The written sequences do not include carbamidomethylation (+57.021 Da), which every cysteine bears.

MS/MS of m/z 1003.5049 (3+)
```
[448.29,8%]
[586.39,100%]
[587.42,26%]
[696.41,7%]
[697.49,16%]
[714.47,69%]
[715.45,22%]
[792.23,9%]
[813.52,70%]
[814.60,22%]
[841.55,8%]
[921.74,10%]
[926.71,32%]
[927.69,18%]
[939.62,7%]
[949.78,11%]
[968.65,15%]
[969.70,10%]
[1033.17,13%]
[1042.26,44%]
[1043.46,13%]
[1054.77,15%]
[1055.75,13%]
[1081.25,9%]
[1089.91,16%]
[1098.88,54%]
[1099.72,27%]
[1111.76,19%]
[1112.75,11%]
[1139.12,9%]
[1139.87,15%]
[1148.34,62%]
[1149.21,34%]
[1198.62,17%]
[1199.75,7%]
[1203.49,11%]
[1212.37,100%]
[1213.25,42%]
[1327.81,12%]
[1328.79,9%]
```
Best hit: unknown
Neutral mass: 3007.493 Da

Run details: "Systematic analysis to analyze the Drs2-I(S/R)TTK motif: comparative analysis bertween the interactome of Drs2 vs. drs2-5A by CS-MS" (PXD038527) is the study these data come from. The sample material stems from Saccharomyces cerevisiae. Recorded for this sample: material: cells; treatment: DSSO crosslinking 2.5 mM; extract: GFP-Trap pull-down. Proteins were digested with trypsin. Mass spectrometer: LTQ Orbitrap Velos. Fragmentation method: CID. Fragment m/z values are accurate only to about 0.5.